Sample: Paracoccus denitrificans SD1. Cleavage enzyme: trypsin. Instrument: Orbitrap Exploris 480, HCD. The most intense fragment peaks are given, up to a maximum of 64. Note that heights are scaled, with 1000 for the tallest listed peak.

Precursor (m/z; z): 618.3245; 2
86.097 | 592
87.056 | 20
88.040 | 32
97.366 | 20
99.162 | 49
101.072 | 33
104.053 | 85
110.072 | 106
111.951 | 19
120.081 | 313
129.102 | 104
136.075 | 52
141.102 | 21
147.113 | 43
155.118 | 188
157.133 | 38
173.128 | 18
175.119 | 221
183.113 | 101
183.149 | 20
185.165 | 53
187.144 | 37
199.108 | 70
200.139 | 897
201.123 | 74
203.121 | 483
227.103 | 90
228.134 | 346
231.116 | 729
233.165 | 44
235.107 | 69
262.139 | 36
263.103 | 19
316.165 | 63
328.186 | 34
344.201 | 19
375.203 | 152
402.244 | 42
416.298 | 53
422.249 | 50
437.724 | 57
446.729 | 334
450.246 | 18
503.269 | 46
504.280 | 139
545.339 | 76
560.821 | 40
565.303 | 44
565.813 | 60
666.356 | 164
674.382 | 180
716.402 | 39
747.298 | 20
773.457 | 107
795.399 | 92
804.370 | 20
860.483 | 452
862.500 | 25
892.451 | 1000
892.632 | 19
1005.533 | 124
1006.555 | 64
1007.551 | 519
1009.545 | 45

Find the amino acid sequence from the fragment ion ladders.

In neutral form, the 2+ precursor at m/z 618.3245 has a mass of 1234.634 Da.

y series, C-terminal residue first, counted from water plus a proton (19.018):
y1 175.119: +156.101 = R
y3 402.244: +227.125 = possibly A + R, or L/I + N, or Q + V
y4 565.303: +163.059 = Y
y5 666.356: +101.053 = T
y6 795.399: +129.043 = E
y7 892.451: +97.052 = P
y8 1005.533: +113.082 = L/I
MH+ - last y ion: 230.11 = possibly E + T, or M + V

b series (read from the N-terminus; start 1.007, a proton):
b2 231.116: +230.109 = possibly E + T, or M + V
b3 344.201: +113.085 = L/I

Putting the steps together: [gap 230.109]LPETY[gap 227.125]R. This is not a full sequence. Mass does not tell L from I, so L stands for either.

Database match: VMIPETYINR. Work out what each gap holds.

230.109 Da is VM, whose residues add up to 230.109.
227.125 Da is IN, whose residues add up to 227.127.
Whole peptide: calculated 1234.638 Da, measured 1234.634.

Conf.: very strong, 99%
Matched peaks:
86.097,immonium L/I
87.056,immonium N
104.053,immonium M
136.075,immonium Y
175.119,y1
199.108,int PE-CO
200.139,int IN-CO
203.121,a2
227.103,int PE
228.134,int IN
231.116,b2
344.201,b3
402.244,y3
437.724,y7-H2O 2+
446.729,y7 2+
503.269,y8 2+
565.303,y4
666.356,y5
795.399,y6
892.451,y7
1005.533,y8